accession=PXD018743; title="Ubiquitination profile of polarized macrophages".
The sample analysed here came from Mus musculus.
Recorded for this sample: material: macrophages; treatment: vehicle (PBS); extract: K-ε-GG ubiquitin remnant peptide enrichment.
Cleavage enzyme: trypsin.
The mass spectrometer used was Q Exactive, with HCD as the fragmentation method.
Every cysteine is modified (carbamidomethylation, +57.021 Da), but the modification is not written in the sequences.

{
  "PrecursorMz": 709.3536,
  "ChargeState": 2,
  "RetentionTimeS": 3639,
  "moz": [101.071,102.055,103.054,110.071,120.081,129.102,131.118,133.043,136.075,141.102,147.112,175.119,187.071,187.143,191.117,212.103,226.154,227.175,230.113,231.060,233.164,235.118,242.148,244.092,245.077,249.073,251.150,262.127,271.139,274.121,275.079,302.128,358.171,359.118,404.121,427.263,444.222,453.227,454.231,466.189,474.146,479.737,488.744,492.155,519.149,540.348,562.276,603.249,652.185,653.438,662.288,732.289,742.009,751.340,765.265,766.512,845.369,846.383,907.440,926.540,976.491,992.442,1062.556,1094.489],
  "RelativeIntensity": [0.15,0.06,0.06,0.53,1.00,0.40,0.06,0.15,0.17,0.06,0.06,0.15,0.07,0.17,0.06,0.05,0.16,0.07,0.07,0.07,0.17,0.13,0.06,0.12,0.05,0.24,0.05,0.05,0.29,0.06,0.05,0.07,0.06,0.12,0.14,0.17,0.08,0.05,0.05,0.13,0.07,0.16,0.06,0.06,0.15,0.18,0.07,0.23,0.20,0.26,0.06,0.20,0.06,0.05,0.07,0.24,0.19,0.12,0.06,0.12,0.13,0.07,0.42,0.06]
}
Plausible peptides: {"K(gg)ALLLLCGGEDD": 0.99}
Mods: a diglycine remnant of ubiquitin on K1
Share of listed intensity explained: 21%
Bond coverage: 6 of 11
Organism: Mus musculus
Labelled peaks: 249.073 [y(2) +DD]; 492.155 [y(5) +GGE]; 652.185 [y(6) +C]; 765.265 [y(7) +L]; 427.263 [b(3) +K(gg)AL]; 540.348 [b(4) +L]; 653.438 [b(5) +L]; 766.512 [b(6) +L]; 926.540 [b(7) +C]; 231.060 [y(2)-H2O]; 474.146 [y(5)-H2O]; 102.055 [imm. E]; 133.043 [imm. C(cam)]